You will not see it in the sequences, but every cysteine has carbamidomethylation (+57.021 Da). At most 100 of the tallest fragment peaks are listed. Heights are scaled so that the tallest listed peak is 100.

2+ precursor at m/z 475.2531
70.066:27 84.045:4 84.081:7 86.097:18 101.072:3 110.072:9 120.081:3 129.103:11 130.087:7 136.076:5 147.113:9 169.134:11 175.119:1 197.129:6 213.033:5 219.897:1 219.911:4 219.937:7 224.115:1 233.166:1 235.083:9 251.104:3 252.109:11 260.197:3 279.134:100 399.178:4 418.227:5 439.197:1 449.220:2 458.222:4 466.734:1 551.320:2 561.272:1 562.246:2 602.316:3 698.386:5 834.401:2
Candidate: NHFYQLK (strong)
Modifications: none | Elemental formula: C45H64N12O11 | Theoretical neutral mass: 948.4818 Da | Precursor error: +10.4 ppm | Share of listed intensity explained: 40% | Cleavages seen: 6 of 6 | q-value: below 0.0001 | Measured neutral mass: 948.492 Da | Order not shown by the fragments: none
Fragment annotation:
84.045 → imm Q-NH3
84.081 → imm K-NH3
86.097 → imm L/I
101.072 → imm Q
110.072 → imm H
120.081 → imm F
129.103 → y1-H2O
130.087 → y1-NH3
136.076 → imm Y
147.113 → y1
224.115 → a2
235.083 → b2-NH3
252.109 → b2
260.197 → y2
399.178 → b3
418.227 → y6^2+
439.197 → internal FYQ
466.734 → prec-NH3^2+
551.320 → y4
562.246 → b4
698.386 → y5

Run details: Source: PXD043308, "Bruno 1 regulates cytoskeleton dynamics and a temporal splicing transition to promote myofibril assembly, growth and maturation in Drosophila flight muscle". The analysed material came from Drosophila melanogaster. Sample conditions: material: flight muscle. Enzyme used for proteolysis: trypsin. Tandem mass spectra were obtained on Q Exactive HF by means of HCD fragmentation.